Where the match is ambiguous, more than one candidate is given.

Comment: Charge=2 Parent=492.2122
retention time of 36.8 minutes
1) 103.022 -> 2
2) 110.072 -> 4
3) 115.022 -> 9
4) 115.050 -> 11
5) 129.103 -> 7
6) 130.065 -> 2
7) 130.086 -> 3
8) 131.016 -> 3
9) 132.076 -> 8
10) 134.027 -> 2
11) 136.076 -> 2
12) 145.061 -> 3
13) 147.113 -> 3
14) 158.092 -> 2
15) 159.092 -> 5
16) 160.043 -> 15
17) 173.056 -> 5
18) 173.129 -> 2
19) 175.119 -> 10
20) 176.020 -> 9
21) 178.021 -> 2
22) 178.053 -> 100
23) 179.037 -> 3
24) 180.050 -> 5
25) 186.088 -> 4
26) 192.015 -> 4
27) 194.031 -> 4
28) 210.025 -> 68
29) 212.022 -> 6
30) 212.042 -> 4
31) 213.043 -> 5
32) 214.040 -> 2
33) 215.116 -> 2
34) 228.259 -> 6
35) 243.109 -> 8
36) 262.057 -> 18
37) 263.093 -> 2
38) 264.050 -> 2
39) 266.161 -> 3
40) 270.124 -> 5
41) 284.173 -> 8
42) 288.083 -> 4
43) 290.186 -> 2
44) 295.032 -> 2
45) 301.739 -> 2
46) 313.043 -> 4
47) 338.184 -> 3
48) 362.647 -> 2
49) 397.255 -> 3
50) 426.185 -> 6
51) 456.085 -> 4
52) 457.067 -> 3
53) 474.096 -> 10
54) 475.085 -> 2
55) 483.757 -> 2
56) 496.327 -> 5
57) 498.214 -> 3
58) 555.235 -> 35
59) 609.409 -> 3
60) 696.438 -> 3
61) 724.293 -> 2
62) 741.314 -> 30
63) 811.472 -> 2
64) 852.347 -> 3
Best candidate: GGQWGC(cam)YR
Confidence in the match: very high, 99%
Other possibilities: nothing close
Elemental formula: C42H58N14O12S
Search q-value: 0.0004
Measured neutral mass: 982.410 Da
Order not fixed by the main ion series: none
Peak identities: 115.05 = b2; 136.08 = immonium Y; 158.09 = y1-NH3; 159.09 = immonium W; 175.12 = y1; 215.12 = a3; 243.11 = b3; 338.18 = y2; 362.65 = y5-NH3(2+); 498.21 = y3; 555.24 = y4; 724.29 = y5-NH3; 741.31 = y5; 852.35 = y6-NH3
Another precursor seems to contribute: DGDSLVIHK (2+, m/z 492.26): 147.11 = y1; 173.06 = b2; 284.17 = y2; 288.08 = b3; 397.26 = y3; 496.33 = y4; 609.41 = y5; 696.44 = y6; 811.47 = y7

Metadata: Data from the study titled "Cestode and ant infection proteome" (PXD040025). The sample derives from Temnothorax nylanderi. Proteins were proteolysed with trypsin. The fragmentation method was HCD, and the measurements were made on Q Exactive HF.